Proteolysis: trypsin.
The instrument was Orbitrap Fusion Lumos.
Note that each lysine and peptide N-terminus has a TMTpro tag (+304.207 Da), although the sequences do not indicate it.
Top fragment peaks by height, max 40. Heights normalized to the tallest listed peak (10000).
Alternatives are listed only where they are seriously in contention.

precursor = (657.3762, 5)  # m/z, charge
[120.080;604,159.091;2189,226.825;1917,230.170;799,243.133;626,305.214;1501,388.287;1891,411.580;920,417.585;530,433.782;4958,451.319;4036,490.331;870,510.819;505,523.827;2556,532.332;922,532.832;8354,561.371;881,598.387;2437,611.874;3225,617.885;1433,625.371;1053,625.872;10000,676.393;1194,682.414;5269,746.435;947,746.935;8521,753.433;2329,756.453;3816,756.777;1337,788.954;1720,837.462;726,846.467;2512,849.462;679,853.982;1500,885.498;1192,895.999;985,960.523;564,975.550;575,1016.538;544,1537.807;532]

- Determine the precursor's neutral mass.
  A neutral mass of 3281.845 Da follows from (m/z − 1.00728) × 5.

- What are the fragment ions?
  625.87 -> b5++; 746.94 -> b7++; 532.83 -> b4++; 682.41 -> b6++; 433.78 -> b2++; 451.32 -> y1+; 756.45 -> y4+; 523.83 -> b4-H2O++; 846.47 -> y10++; 598.39 -> y2+; 753.43 -> y8++; 159.09 -> Imm-W; 788.95 -> y9++; 305.21 -> intact tag; 853.98 -> b9++; 676.39 -> int DAGK; 885.50 -> y5+; 896.00 -> y11++; 561.37 -> int AGK; 490.33 -> int GK; 837.46 -> y10-H2O++; 243.13 -> int LE; 120.08 -> Imm-F; 960.52 -> y12++; 1016.54 -> y6+

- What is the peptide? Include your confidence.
  EKPTWLEVDAGKMEGTFK (confident)

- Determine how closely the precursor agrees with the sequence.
  The mass error is -0.9 ppm, as the calculated m/z is 657.3768.

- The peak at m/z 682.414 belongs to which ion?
  The ion b6++ gives the peak at m/z 682.414; it corresponds to the first 6 residues (EKPTWL), charge 2+.

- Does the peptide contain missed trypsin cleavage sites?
  Uncut after K12; total 1.

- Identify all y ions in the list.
  y1, y2, y4, y5, y6, y8, y9, y10, y11 and y12.